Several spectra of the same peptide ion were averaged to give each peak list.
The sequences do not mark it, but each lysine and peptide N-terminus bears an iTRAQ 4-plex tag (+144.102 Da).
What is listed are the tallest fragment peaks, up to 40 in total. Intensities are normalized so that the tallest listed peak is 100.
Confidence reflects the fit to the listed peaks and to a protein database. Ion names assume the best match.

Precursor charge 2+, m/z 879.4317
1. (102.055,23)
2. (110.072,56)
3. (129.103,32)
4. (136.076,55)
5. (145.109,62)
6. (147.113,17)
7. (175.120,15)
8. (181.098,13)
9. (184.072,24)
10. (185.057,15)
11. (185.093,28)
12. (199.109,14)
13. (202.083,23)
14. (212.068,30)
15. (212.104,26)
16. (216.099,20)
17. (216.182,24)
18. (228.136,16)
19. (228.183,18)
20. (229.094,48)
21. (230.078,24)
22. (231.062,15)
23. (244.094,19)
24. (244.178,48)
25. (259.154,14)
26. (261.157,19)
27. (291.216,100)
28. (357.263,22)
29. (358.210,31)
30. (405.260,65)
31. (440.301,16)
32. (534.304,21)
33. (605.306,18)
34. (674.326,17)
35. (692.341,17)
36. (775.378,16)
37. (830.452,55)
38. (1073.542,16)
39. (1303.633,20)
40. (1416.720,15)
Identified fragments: 291.216 is y_1 | 405.260 is y_2 | 534.304 is y_3 | 244.178 is b_1 | 357.263 is b_2 | 1073.542 is y_8-H3PO4 | 1303.633 is y_10-H3PO4 | 1416.720 is y_11-H3PO4 | 440.301 is b_3-H2O | 216.182 is a_1 | 830.452 is parent-H3PO4++ | 102.055 is imm(E) | 145.109 is intact tag
Candidate peptides:
- VITES[+79.9663]NNELENK, probability 60%
- VIT[+79.9663]ESNNELENK, probability 35%
The peaks do not settle the modification site.

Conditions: Sample from Plasmodium falciparum. Peptide fragmentation: HCD.